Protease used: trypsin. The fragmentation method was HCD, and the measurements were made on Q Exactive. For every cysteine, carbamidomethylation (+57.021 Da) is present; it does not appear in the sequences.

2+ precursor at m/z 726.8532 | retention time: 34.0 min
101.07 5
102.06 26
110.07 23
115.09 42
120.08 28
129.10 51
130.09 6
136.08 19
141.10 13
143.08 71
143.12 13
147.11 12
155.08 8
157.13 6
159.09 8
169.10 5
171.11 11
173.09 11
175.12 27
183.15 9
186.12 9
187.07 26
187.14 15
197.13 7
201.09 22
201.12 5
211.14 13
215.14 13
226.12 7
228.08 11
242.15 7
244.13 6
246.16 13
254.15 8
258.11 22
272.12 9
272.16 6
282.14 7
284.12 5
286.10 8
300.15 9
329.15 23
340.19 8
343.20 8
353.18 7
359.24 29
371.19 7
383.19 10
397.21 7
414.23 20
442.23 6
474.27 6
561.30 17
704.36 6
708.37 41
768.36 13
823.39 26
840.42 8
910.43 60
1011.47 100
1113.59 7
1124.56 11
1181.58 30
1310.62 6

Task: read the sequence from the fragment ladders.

The 2+ precursor at m/z 726.8532 corresponds to a neutral mass of 1451.692 Da.

Here is the y series, read from the C-terminus and starting from water plus a proton (19.018):
y1 175.12: +156.10 = R
y2 246.16: +71.04 = A
y3 359.24: +113.08 = L/I
y4 474.27: +115.03 = D
y5 561.30: +87.03 = S
y6 708.37: +147.07 = F
y7 823.39: +115.02 = a mass that would fit D
y8 910.43: +87.04 = S
y9 1011.47: +101.04 = T
y10 1124.56: +113.09 = L/I
y11 1181.58: +57.02 = G
y12 1310.62: +129.04 = E
Remaining mass between the last y ion and MH+: 142.08 = a mass that would fit A + A

Here is the b series, read from the N-terminus and starting from a proton (1.007):
b2 143.08: +142.07 = a mass that would fit A + A
b3 272.12: +129.04 = E
b4 329.15: +57.03 = G
b5 442.23: +113.08 = L/I

What the steps support is <142.07>EGLTS<115.02>FSDLAR; they leave the rest open. I and L are not distinguished.

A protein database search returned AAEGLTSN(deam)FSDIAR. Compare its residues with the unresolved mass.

142.07 Da is AA, whose residues add up to 142.074.
115.02 Da is N(deam), whose residues add up to 115.027.
Its calculated mass is 1451.689 Da, and the precursor gives 1451.692.

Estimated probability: 99%
Ions assigned:
| m/z | ion |
|---|---|
| 175.12 | y1 |
| 246.16 | y2 |
| 359.24 | y3 |
| 474.27 | y4 |
| 561.30 | y5 |
| 708.37 | y6 |
| 823.39 | y7 |
| 910.43 | y8 |
| 1011.47 | y9 |
| 1124.56 | y10 |
| 1181.58 | y11 |
| 1310.62 | y12 |
| 143.08 | b2 |
| 272.12 | b3 |
| 329.15 | b4 |
| 442.23 | b5 |
| 115.09 | a2 |
| 244.13 | a3 |
| 414.23 | a5 |
| 143.12 | int. GL-CO |
| 171.11 | int. GL |
| 173.09 | int. AE-CO |
| 187.07 | int. EG |
| 187.14 | int. LT-CO |
| 197.13 | int. LT-H2O |
| 201.09 | int. AE |
| 215.14 | int. LT |
| 254.15 | int. GLT-H2O |
| 258.11 | int. AEG |
| 272.16 | int. GLT |
| 282.14 | int. EGL-H2O |
| 300.15 | int. EGL |
| 371.19 | int. AEGL |
| 102.06 | Imm-E |
| 120.08 | Imm-F |